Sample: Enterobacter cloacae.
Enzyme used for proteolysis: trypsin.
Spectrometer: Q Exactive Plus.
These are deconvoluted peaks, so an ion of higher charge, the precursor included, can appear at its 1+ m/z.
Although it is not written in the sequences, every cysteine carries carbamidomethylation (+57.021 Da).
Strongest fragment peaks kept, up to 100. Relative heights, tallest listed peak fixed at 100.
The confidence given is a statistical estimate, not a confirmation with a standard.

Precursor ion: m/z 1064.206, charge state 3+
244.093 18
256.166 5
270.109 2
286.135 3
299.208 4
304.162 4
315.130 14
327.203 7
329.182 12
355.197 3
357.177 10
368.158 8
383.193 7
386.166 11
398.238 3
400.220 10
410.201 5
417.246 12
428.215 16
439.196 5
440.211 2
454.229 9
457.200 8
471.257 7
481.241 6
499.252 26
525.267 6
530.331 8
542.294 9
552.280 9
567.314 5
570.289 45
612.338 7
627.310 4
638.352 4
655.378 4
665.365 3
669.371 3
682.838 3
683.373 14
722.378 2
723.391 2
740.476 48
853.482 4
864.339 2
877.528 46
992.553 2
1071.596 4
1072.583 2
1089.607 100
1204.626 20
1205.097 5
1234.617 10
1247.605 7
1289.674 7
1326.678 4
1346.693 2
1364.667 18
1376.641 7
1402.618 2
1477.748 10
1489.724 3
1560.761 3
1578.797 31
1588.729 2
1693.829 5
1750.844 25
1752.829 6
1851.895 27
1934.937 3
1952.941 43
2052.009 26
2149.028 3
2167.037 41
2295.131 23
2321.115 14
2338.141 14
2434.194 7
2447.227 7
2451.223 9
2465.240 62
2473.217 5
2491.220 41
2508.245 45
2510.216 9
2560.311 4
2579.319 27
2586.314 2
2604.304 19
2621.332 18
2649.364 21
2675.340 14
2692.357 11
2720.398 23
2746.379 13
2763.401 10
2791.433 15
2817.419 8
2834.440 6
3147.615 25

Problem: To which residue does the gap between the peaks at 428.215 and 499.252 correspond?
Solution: The residue matching the gap of 71.037 is alanine (A), residue mass 71.037.

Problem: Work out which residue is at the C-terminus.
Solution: R = arginine.

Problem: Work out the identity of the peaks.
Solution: y2 304.16, y3 417.25, y4 530.33, y7 877.53, y8 992.55, y9 1089.61, y10 1204.63, y11 1364.67, y11++ 682.84, y12 1477.75, y13 1578.80, y14 1693.83, y15 1750.84, y16 1851.90, y17 1952.94, y18 2052.01, y19 2167.04, y20 2338.14, y21 2451.22, y22 2508.25, y23 2621.33, y24 2692.36, y24++ 1346.69, y25 2763.40, y26 2834.44, b3 244.09, b4 357.18, b5 428.22, b6 499.25, b7 570.29, b8 683.37, b10 853.48, y3-NH3 400.22, y9-H2O 1071.60, y9-NH3 1072.58, y17-H2O 1934.94, y19-H2O 2149.03, y20-NH3 2321.12, y21-NH3 2434.19, y22-NH3 2491.22, y23-NH3 2604.30, y24-NH3 2675.34, y25-NH3 2746.38, y26-NH3 2817.42, b5-H2O 410.20, b6-H2O 481.24, b7-H2O 552.28, b8-H2O 665.37, b9-H2O 722.38, a4 329.18, a6 471.26, a7 542.29, a8 655.38, IAA internal 256.17, IAAA internal 327.20

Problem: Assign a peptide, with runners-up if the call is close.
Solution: AGDIAAAIGLK(+43.01)DVTTGDTLCDPDHPIILER (90%)

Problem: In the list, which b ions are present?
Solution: b3, b4, b5, b6, b7, b8 and b10.

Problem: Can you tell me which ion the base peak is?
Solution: m/z 1089.607 corresponds to y9, i.e. the last 9 residues (PDHPIILER), charge 1+.